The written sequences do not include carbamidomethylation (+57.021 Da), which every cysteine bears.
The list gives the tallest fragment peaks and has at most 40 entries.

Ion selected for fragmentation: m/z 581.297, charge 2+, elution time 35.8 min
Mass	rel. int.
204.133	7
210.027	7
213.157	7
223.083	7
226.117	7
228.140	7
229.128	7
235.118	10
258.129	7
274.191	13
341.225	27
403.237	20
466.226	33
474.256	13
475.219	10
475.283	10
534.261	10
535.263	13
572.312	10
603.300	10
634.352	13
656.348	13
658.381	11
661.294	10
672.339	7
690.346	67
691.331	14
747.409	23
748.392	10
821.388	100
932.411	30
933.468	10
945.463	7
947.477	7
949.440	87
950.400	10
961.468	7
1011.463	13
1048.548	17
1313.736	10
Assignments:
274.191 y(2)
403.237 y(3)
603.300 y(5)
690.346 y(6)
821.388 y(7)
949.440 y(8)
475.219 y(8)^2+
213.157 b(2)
341.225 b(3)
672.339 y(6)-H2O
932.411 y(8)-NH3
466.226 y(8)-H2O^2+
Best hit: IVQMSEAEVR (firm, 99%)
Modified residues: none | Formula: C48H84N14O17S | Share of listed intensity explained: 59% | Bonds covered: 6 of 9 | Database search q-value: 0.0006

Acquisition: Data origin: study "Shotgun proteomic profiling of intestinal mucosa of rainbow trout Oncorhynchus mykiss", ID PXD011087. The origin of the sample is Oncorhynchus mykiss. The sample: material: posterior intestinal mucosa; treatment: Yersinia ruckeri biotype 1 (CSF007-82) bath exposure; time: 3 days post exposure; extract: FASP tryptic digest. enzyme=trypsin. The instrument was TripleTOF 5600.